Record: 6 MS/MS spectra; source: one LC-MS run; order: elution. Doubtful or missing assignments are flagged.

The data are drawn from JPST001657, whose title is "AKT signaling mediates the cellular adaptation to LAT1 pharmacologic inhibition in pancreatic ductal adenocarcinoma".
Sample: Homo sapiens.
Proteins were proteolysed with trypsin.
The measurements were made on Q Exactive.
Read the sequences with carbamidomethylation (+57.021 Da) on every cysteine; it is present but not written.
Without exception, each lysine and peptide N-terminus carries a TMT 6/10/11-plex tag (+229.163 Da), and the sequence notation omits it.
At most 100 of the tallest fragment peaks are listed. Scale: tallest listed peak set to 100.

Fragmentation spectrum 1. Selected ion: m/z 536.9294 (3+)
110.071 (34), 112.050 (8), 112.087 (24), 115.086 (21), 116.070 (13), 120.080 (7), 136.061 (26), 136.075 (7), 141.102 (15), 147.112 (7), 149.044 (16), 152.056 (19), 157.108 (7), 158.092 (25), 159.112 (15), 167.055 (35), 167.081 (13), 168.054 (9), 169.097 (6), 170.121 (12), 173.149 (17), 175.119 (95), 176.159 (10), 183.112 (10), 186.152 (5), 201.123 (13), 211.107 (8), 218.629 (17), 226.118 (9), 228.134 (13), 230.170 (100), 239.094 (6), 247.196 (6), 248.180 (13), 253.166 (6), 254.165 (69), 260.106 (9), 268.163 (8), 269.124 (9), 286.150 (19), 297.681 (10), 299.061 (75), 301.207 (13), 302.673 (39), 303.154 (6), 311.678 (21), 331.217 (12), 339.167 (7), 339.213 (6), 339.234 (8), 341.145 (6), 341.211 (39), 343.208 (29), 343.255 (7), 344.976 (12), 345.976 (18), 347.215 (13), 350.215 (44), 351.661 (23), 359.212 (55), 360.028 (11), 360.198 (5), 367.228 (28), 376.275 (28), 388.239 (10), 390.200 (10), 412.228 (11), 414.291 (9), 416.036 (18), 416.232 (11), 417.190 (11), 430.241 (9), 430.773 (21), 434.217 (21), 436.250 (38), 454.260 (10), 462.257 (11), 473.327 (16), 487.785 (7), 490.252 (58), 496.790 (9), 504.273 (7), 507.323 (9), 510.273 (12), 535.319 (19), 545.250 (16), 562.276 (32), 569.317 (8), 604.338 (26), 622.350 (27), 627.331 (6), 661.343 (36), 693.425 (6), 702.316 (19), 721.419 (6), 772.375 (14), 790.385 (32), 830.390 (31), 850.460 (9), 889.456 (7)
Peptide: HS[Phospho]VSVEVQMQR 95%
Modified residues: phosphorylation on S2 | Elemental formula: C61[13C]4H111N19[15N]O23PS | Intensity explained: 37% | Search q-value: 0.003
Explained peaks: 175.119: y1 | 434.217: y3 | 562.276: y4 | 661.343: y5 | 790.385: y6 | 889.456: y7 | 367.228: b1 | 157.108: y1-H2O | 158.092: y1-NH3 | 286.150: y2-NH3 | 417.190: y3-NH3 | 545.250: y4-NH3 | 772.375: y6-H2O | 436.250: b2-H3PO4 | 218.629: b2-H3PO4 2+ | 535.319: b3-H3PO4 | 268.163: b3-H3PO4 2+ | 622.350: b4-H3PO4 | 702.316: b4-H2O | 311.678: b4-H3PO4 2+ | 351.661: b4-H2O 2+ | 721.419: b5-H3PO4 | 850.460: b6-H3PO4 | 339.234: a1 | 504.273: prec-H3PO4 3+ | 110.071: H immonium | 112.087: R-NH3 immonium | 230.170: cleaved tag

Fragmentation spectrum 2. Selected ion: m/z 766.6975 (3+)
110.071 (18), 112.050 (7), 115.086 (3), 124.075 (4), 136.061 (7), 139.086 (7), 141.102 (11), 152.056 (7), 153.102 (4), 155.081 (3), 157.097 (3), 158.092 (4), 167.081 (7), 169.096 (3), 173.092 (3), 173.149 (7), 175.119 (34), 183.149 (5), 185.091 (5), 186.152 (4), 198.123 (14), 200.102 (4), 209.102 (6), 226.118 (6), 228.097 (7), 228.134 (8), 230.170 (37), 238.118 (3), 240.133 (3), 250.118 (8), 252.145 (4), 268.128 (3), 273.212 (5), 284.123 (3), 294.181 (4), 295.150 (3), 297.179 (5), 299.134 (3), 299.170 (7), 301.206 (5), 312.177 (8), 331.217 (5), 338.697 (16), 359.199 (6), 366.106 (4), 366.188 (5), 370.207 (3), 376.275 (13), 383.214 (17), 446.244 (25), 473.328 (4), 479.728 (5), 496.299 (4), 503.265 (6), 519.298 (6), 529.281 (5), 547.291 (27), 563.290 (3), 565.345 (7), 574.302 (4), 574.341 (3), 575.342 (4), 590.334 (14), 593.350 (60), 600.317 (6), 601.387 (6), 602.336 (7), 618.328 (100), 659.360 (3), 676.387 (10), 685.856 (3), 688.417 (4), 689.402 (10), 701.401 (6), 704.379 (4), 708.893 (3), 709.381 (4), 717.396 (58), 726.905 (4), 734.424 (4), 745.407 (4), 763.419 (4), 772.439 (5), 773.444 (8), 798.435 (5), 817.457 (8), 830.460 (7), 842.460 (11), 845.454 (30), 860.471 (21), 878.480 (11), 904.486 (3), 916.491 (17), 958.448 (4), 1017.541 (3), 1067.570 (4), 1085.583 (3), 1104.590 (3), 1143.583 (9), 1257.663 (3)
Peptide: TDTAVQATGS[Phospho]VPST[Phospho]PIAHR 95%; TDTAVQAT[Phospho]GSVPST[Phospho]PIAHR 5%
These differ only in where the modification sits.
Modified residues: phosphorylation on S10 and phosphorylation on T14 | Elemental formula: C88[13C]4H155N26[15N]O37P2 | Intensity explained: 68%
Explained peaks, taking the likeliest candidate: 175.119: y1 | 312.177: y2 | 383.214: y3 | 496.299: y4 | 593.350: y5 | 297.179: y5 2+ | 958.448: y8 | 479.728: y8 2+ | 331.217: b1 | 446.244: b2 | 547.291: b3 | 618.328: b4 | 717.396: b5 | 845.454: b6 | 916.491: b7 | 1017.541: b8 | 158.092: y1-NH3 | 295.150: y2-NH3 | 366.188: y3-NH3 | 676.387: y6-H3PO4 | 338.697: y6-H3PO4 2+ | 763.419: y7-H3PO4 | 860.471: y8-H3PO4 | 529.281: b3-H2O | 600.317: b4-H2O | 1143.583: b10-H3PO4 | 519.298: a3 | 590.334: a4 | 689.402: a5 | 817.457: a6 | 155.081: TA-H2O internal | 157.097: PS-CO internal | 167.081: PS-H2O internal | 173.092: TA internal | 185.091: PS internal | 200.102: QA internal | 209.102: AH internal | 228.134: VQ internal | 299.170: AVQ internal | 366.106: PST[Phospho] internal | 370.207: AVQA internal | 110.071: H immonium | 230.170: cleaved tag

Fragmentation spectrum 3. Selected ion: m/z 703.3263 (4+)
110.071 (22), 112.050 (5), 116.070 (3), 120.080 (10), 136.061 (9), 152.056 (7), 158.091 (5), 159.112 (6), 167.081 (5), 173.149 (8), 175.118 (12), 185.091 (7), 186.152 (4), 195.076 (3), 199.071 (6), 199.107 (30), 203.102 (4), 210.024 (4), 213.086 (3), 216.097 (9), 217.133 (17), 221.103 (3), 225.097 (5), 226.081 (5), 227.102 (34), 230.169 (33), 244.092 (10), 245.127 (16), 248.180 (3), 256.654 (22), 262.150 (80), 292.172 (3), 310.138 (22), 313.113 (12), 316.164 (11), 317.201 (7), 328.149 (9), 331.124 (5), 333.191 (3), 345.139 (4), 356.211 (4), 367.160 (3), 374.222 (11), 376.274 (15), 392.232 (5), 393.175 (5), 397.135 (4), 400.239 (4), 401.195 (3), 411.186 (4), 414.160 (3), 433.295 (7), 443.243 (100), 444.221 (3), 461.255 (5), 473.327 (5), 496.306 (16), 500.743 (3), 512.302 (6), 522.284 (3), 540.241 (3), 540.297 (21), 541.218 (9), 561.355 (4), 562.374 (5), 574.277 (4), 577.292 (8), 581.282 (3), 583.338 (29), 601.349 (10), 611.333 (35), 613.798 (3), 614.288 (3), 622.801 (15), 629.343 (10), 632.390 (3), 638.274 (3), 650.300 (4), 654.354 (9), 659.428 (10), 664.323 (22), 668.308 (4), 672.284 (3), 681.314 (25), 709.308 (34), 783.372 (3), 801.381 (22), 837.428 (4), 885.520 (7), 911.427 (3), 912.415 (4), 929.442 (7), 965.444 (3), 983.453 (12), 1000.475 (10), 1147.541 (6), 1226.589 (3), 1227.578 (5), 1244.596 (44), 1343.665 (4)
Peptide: SGS[Phospho]PAPETTNESVPFAQHSSLDSR 99%
Modified residues: phosphorylation on S3 | Elemental formula: C112[13C]4H182N32[15N]O46P | Intensity explained: 75% | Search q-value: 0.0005
Explained peaks: 175.118: y1 | 262.150: y2 | 577.292: y5 | 664.323: y6 | 801.381: y7 | 401.195: y7 2+ | 929.442: y8 | 1000.475: y9 | 500.743: y9 2+ | 1147.541: y10 | 574.277: y10 2+ | 1244.596: y11 | 622.801: y11 2+ | 1343.665: y12 | 317.201: b1 | 374.222: b2 | 541.218: b3 | 638.274: b4 | 709.308: b5 | 158.091: y1-NH3 | 783.372: y7-H2O | 911.427: y8-H2O | 912.415: y8-NH3 | 983.453: y9-NH3 | 1226.589: y11-H2O | 1227.578: y11-NH3 | 613.798: y11-H2O 2+ | 614.288: y11-NH3 2+ | 356.211: b2-H2O | 443.243: b3-H3PO4 | 540.297: b4-H3PO4 | 611.333: b5-H3PO4 | 837.428: b7-H3PO4 | 681.314: a5 | 185.091: TT-H2O internal | 199.107: PE-CO internal | 203.102: TT internal | 216.097: TN internal | 217.133: PF-CO internal | 225.097: HS internal | 226.081: NE-H2O internal | 227.102: PE internal | 244.092: NE internal | 245.127: PF internal | 310.138: PET-H2O internal | 313.113: NES-H2O internal | 316.164: PFA internal | 328.149: PET internal | 331.124: NES internal | 345.139: TNE internal | 444.221: PFAQ internal | 581.282: PFAQH internal | 668.308: PFAQHS internal | 672.284: PETTNE internal | 110.071: H immonium | 120.080: F immonium | 230.169: cleaved tag

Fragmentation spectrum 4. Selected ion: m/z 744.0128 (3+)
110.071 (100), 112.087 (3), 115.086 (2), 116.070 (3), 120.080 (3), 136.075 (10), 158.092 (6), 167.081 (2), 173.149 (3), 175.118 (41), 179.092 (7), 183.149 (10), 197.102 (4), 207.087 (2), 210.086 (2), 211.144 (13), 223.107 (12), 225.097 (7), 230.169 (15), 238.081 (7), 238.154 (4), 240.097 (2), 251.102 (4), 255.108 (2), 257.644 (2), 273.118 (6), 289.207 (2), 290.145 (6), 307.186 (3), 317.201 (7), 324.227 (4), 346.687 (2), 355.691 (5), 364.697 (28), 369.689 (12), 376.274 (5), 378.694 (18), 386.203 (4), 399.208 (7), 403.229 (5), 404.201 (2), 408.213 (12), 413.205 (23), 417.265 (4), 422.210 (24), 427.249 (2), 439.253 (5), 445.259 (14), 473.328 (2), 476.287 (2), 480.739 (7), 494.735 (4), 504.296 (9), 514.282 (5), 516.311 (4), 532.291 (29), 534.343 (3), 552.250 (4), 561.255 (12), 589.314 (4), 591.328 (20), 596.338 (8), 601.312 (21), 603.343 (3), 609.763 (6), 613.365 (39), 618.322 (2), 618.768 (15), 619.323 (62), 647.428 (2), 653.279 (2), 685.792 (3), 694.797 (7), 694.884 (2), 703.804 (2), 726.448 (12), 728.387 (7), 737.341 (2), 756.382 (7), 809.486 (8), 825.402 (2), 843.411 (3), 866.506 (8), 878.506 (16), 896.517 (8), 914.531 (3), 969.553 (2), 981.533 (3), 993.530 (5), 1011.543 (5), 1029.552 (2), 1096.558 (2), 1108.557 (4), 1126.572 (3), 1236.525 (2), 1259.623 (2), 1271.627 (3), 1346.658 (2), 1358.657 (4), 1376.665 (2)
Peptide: SQSSHSYDDS[Phospho]TLPLIDR 55%; SQSSHSYDDST[Phospho]LPLIDR 35%; SQSSHS[Phospho]YDDSTLPLIDR 5%
These differ only in where the modification sits.
Explained peaks, taking the likeliest candidate: 175.118: y1 | 290.145: y2 | 403.229: y3 | 516.311: y4 | 613.365: y5 | 307.186: y5 2+ | 726.448: y6 | 317.201: b1 | 445.259: b2 | 532.291: b3 | 619.323: b4 | 756.382: b5 | 378.694: b5 2+ | 843.411: b6 | 422.210: b6 2+ | 561.255: b8 2+ | 1236.525: b9 | 618.768: b9 2+ | 158.092: y1-NH3 | 273.118: y2-NH3 | 386.203: y3-NH3 | 596.338: y5-NH3 | 809.486: y7-H2O | 896.517: y8-H3PO4 | 1011.543: y9-H3PO4 | 1126.572: y10-H3PO4 | 685.792: y11-NH3 2+ | 1376.665: y12-H3PO4 | 427.249: b2-H2O | 514.282: b3-H2O | 601.312: b4-H2O | 369.689: b5-H2O 2+ | 825.402: b6-H2O | 413.205: b6-H2O 2+ | 494.735: b7-H2O 2+ | 552.250: b8-H2O 2+ | 609.763: b9-H2O 2+ | 653.279: b10-H3PO4 2+ | 703.804: b11-H3PO4 2+ | 289.207: a1 | 417.265: a2 | 504.296: a3 | 591.328: a4 | 728.387: a5 | 183.149: LP-CO internal | 197.102: SH-CO internal | 207.087: SH-H2O internal | 211.144: LP internal | 223.107: SY-CO internal | 225.097: SH internal | 251.102: SY internal | 324.227: LPL internal | 439.253: PLID internal | 110.071: H immonium | 112.087: R-NH3 immonium | 136.075: Y immonium | 230.169: cleaved tag

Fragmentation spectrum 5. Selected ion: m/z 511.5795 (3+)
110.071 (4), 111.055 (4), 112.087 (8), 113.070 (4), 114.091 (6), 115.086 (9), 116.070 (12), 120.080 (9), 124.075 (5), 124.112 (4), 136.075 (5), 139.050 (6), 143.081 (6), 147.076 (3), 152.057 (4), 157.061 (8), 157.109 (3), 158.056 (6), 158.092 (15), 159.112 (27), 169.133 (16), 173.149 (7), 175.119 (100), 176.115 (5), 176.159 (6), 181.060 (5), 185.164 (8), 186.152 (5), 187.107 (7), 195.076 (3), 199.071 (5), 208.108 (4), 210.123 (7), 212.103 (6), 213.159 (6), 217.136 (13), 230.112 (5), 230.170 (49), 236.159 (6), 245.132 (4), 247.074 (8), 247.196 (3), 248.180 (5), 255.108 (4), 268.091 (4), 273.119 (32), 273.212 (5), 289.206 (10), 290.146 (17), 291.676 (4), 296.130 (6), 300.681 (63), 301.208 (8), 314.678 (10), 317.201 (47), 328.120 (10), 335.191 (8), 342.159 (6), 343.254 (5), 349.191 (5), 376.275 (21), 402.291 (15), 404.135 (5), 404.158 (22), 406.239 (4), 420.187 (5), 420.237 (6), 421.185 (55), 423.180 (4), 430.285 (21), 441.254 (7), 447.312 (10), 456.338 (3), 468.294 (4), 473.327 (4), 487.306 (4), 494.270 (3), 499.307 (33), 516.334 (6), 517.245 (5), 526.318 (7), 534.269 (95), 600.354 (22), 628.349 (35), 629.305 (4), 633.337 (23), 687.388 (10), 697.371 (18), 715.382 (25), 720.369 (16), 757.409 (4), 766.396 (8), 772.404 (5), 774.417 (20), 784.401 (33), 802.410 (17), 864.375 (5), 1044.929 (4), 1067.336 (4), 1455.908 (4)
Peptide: SLS[Phospho]ESSVIMDR 95%
Modified residues: phosphorylation on S3 | Elemental formula: C57[13C]4H107N15[15N]O25PS | Intensity explained: 56%
Explained peaks: 175.119: y1 | 290.146: y2 | 421.185: y3 | 534.269: y4 | 633.337: y5 | 720.369: y6 | 317.201: b1 | 430.285: b2 | 157.109: y1-H2O | 158.092: y1-NH3 | 273.119: y2-NH3 | 404.158: y3-NH3 | 517.245: y4-NH3 | 499.307: b3-H3PO4 | 628.349: b4-H3PO4 | 715.382: b5-H3PO4 | 802.410: b6-H3PO4 | 289.206: a1 | 402.291: a2 | 159.112: SV-CO internal | 185.164: VI-CO internal | 187.107: SV internal | 213.159: VI internal | 217.136: IM-CO internal | 245.132: IM internal | 247.074: MD internal | 112.087: R-NH3 immonium | 230.170: cleaved tag

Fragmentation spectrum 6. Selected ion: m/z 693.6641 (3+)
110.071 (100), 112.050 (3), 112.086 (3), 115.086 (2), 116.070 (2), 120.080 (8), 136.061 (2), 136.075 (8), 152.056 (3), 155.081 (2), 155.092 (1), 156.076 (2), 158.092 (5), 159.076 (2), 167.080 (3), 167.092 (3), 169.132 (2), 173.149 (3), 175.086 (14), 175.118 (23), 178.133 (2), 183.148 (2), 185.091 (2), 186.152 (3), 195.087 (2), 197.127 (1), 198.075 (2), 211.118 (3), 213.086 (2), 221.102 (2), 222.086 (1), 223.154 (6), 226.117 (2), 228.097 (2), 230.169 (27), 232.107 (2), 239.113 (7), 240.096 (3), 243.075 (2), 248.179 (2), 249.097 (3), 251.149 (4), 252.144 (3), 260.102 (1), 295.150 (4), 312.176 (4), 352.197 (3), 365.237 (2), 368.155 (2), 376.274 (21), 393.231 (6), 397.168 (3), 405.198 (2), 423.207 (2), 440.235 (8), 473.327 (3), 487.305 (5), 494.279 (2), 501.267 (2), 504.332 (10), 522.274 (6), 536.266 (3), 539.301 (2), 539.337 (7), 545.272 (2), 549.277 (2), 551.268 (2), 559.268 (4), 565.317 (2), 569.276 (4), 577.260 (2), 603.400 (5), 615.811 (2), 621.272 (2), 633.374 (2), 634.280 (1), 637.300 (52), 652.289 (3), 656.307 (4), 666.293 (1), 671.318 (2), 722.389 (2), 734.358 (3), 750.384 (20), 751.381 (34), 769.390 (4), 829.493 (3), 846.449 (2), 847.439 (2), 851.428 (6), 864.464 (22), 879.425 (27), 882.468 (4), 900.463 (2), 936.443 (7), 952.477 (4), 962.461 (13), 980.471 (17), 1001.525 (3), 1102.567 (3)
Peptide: YEDLETHLLS[Phospho]EQHR 99%
Modified residues: phosphorylation on S10 | Elemental formula: C84[13C]4H137N23[15N]O32P | Intensity explained: 69% | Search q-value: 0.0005
Explained peaks: 175.118: y1 | 312.176: y2 | 440.235: y3 | 569.276: y4 | 393.231: b1 | 522.274: b2 | 637.300: b3 | 750.384: b4 | 879.425: b5 | 980.471: b6 | 559.268: b7 2+ | 615.811: b8 2+ | 158.092: y1-NH3 | 295.150: y2-NH3 | 423.207: y3-NH3 | 551.268: y4-H2O | 751.381: y6-H3PO4 | 864.464: y7-H3PO4 | 1001.525: y8-H3PO4 | 501.267: y8-H3PO4 2+ | 1102.567: y9-H3PO4 | 962.461: b6-H2O | 365.237: a1 | 494.279: a2 | 722.389: a4 | 851.428: a5 | 952.477: a6 | 211.118: TH-CO internal | 221.102: TH-H2O internal | 223.154: HL-CO internal | 239.113: TH internal | 251.149: HL internal | 352.197: THL internal | 368.155: ETH internal | 110.071: H immonium | 112.086: R-NH3 immonium | 136.075: Y immonium | 230.169: cleaved tag